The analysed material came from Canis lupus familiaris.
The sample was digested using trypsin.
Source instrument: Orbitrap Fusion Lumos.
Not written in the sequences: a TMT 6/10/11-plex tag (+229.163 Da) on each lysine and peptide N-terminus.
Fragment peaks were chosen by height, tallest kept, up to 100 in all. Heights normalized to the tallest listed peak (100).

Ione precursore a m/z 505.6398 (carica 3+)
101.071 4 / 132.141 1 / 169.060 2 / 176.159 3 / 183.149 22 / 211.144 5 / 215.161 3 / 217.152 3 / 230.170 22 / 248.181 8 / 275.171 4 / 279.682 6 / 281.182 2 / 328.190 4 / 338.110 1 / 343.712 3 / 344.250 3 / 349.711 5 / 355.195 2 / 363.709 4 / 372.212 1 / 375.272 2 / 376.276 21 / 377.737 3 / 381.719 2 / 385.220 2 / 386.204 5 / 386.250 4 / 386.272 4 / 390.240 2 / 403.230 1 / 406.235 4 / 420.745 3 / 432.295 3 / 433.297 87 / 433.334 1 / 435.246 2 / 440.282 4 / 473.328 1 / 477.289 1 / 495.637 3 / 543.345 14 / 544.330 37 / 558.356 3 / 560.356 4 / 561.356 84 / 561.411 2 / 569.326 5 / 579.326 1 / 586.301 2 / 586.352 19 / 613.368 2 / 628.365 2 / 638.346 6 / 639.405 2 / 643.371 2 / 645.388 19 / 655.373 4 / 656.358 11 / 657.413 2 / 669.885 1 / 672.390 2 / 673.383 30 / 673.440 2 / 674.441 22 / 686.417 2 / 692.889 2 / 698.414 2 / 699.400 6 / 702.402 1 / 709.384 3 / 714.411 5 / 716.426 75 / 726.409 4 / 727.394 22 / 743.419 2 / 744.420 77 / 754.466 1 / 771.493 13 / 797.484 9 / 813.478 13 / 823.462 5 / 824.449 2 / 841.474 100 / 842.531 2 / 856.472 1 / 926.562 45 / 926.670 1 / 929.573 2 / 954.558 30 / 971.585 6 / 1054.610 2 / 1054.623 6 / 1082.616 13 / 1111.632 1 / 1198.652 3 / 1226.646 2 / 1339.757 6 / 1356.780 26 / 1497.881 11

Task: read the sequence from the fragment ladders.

Neutral precursor mass: 1513.898 Da, from m/z 505.6398 at charge 3+.

y series, reading in from the C-terminus, initial value water plus a proton (19.018):
y1 376.276: +357.258 = K(+229.16)
y2 433.297: +57.021 = G
y3 561.356: +128.059 = Q
y4 674.441: +113.085 = L/I
y5 771.493: +97.052 = P
y6 842.531: +71.038 = A
End of the y ladder to MH+: 672.37 = a stretch that the mass alone does not identify

The b ladder begins at 1.007 (a proton) and is read from the N-terminus:
b1 386.272: +385.265 = R with the terminal +229.16
b3 586.352: +200.080 = a gap (could be A + E, or C + P, in either order)
b4 673.383: +87.031 = S
b5 744.420: +71.037 = A
b6 841.474: +97.054 = P
b7 954.558: +113.084 = L/I
b8 1082.616: +128.058 = Q
From the last b ion to the whole peptide (MH+, less water): 414.28 = a gap (could be G + K(+229.16), in either order)

These singly charged ions give only part of the sequence: R{200.080}SAPLQGK. Any L could be I.

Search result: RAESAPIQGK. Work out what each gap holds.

200.080 Da is AE, whose residues add up to 200.080.
Its calculated mass is 1513.898 Da, and the precursor gives 1513.898.

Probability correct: 99%
Annotated peaks: [(376.276, "y1"), (433.297, "y2"), (217.152, "y2^2"), (561.356, "y3"), (281.182, "y3^2"), (674.441, "y4"), (771.493, "y5"), (386.250, "y5^2"), (842.531, "y6"), (386.272, "b1"), (586.352, "b3"), (673.383, "b4"), (744.420, "b5"), (841.474, "b6"), (954.558, "b7"), (1082.616, "b8"), (543.345, "y3-H2O"), (544.330, "y3-NH3"), (657.413, "y4-NH3"), (754.466, "y5-NH3"), (377.737, "y5-NH3^2"), (1111.632, "y9-H2O"), (440.282, "b2-NH3"), (569.326, "b3-NH3"), (655.373, "b4-H2O"), (656.358, "b4-NH3"), (328.190, "b4-H2O^2"), (726.409, "b5-H2O"), (727.394, "b5-NH3"), (363.709, "b5-H2O^2"), (823.462, "b6-H2O"), (824.449, "b6-NH3"), (558.356, "a3"), (645.388, "a4"), (716.426, "a5"), (813.478, "a6"), (926.562, "a7"), (1054.623, "a8"), (183.149, "internal PI-CO"), (211.144, "internal PI"), (101.071, "immonium Q"), (230.170, "tag ion")]